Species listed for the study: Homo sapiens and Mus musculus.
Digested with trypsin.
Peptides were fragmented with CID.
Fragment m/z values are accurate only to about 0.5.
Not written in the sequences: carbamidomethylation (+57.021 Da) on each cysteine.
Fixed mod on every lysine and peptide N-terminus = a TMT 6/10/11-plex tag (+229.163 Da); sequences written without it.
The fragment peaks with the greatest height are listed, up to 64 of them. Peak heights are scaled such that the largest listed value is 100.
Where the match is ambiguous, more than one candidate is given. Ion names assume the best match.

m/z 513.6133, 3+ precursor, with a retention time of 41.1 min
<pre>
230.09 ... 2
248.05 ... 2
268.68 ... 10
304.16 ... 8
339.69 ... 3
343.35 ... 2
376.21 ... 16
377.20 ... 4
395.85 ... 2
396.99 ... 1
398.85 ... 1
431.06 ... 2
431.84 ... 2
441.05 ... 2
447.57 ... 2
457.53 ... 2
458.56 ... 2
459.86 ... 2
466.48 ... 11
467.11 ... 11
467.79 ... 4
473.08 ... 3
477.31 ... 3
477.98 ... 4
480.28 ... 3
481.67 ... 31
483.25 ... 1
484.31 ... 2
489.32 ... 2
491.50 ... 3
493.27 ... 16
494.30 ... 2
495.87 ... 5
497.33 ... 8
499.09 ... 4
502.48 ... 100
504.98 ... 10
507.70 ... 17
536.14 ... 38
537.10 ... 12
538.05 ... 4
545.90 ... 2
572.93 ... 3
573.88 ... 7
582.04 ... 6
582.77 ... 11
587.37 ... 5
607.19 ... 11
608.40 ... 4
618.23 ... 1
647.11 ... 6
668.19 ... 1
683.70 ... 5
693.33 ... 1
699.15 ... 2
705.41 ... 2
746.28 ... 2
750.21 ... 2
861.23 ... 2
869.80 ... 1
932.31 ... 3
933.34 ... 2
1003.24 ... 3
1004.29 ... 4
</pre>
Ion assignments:
- y2^2, 268.68
- y3^2, 304.16
- y4^2, 339.69
- y1, 376.21
- y1 iso1, 377.20
- b7^2, 466.48
- b8-18^2, 493.27
- b8^2, 502.48
- y7^2, 504.98
- precursor-18^3, 507.70
- y2, 536.14
- y2 iso1, 537.10
- b9^2, 582.77
- y3, 607.19
- b6, 861.23
- b7, 932.31
Best hit: LSTSQDAACK
How sure: 99%
Also possible: none
Formula: C58[13C]8H113N15[15N]2O22S
Mass error: +0.3 ppm
Matched intensity: 61%
Residues the ladder does not order: L1-T3, S4-D6